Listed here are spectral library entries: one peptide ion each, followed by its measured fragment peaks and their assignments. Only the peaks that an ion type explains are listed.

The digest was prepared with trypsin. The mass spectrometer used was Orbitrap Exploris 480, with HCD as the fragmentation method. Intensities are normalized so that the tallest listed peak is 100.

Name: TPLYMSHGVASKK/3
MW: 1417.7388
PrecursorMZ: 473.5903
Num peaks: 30
110.072 43 imm H
129.103 98 y1-H2O
130.087 31 y1-NH3
136.076 22 imm Y
147.114 51 y1
171.114 47 a2
183.150 42 internal PL-CO
199.109 24 b2
211.145 28 internal PL
216.136 10 internal SK
249.160 17 internal LY-CO
275.207 6 y2
277.156 16 internal LY
312.194 7 b3
363.719 16 y7(2+)
407.236 12 y8(2+)
433.278 13 y4
439.907 100 y12(3+)
467.585 7 parent-H2O(3+)
532.348 7 y5
545.277 9 y10-H2O(2+)
554.287 92 y10(2+)
589.374 34 y6
601.826 8 y11-H2O(2+)
610.829 85 y11(2+)
659.355 17 y12(2+)
726.426 15 y7
813.462 24 y8
944.499 16 y9
1107.561 10 y10
Confidence in the match: near certain, 99%

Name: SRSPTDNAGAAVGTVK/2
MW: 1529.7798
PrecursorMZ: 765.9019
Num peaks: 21
129.103 39 y1-H2O
130.087 20 y1-NH3
147.114 49 y1
227.115 18 b2-NH3
246.182 38 y2
404.253 57 y4
479.223 45 b10(2+)
503.324 20 y5
514.741 35 b11(2+)
592.785 28 b13(2+)
644.299 100 b6
756.898 96 parent-H2O(2+)
758.351 21 b7
886.400 23 b9
887.511 38 y10
957.454 34 b10
1028.480 67 b11
1127.545 64 b12
1267.612 25 b14-H2O
1285.629 36 b14
1384.708 35 b15
Confidence in the match: near certain, 99%